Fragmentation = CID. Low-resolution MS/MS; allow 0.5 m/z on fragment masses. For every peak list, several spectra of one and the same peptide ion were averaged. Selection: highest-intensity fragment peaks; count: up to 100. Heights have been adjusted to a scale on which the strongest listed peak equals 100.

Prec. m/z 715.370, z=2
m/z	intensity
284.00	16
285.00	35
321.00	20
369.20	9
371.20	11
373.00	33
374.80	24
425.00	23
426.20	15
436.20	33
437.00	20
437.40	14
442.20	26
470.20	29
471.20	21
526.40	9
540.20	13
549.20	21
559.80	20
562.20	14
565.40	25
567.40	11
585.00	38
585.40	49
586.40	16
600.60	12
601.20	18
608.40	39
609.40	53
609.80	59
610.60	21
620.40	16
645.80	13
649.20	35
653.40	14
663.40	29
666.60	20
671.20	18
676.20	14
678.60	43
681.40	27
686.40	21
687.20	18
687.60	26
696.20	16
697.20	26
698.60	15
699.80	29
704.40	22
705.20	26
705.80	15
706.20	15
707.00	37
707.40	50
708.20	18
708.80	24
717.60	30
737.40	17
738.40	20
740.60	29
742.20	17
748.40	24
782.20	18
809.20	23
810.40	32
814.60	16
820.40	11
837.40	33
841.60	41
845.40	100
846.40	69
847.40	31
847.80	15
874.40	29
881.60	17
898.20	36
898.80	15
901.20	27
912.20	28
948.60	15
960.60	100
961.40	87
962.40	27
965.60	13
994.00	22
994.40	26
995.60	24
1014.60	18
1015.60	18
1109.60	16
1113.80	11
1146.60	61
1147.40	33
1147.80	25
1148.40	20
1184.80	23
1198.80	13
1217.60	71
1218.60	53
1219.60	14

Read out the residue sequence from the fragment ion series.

A neutral mass of 1428.725 Da follows from the precursor at m/z 715.370 with charge 2+.

Reading the y ions from the C-terminus, with water plus a proton (19.018) as the start:
y ion 436.20: +417.18 = a stretch of undetermined residues
y ion 549.20: +113.00 = L/I
y ion 620.40: +71.20 = A
y ion 748.40: +128.00 = K/Q
y ion 845.40: +97.00 = P
y ion 960.60: +115.20 = D
y ion 1146.60: +186.00 = W
y ion 1217.60: +71.00 = A
Interval from the last y ion to the full peptide (MH+): 212.13 = a gap that could be D + P, or L/I + V

b ions in order from the N-terminus, measured from a proton (1.007):
b ion 470.20: +469.19 = a stretch of undetermined residues
b ion 585.40: +115.20 = D
b ion 810.40: +225.00 = a gap that could be K/Q + P
b ion 1109.60: +299.20 = a gap that could be L/I + W
Last b -> MH+ - H2O (whole peptide): 302.12 = a stretch of undetermined residues

Between the cleavages of b 1109.60 and y 436.20, by the precursor mass: 115.06 = D

What the steps support is [212.13]AWDP(K/Q)ALD[302.12]; they leave the rest open. L is written for L/I.

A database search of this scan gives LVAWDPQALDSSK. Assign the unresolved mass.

- LV: calculated 212.152, observed 212.13
- SSK: calculated 302.159, observed 302.12
The whole peptide comes to 1428.725 Da, against 1428.725 measured.

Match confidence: 99%
What each peak is:
y7++: 374.80
y4+: 436.20
b4+: 470.20
y5+: 549.20
b5+: 585.40
b5+ iso1: 586.40
y11++: 609.40
y6+: 620.40
y7+: 748.40
b7+: 810.40
y8+: 845.40
y8+ iso1: 846.40
y9+: 960.60
b10+: 1109.60
y10+: 1146.60
y10+ iso1: 1147.40
y11+: 1217.60
y11+ iso1: 1218.60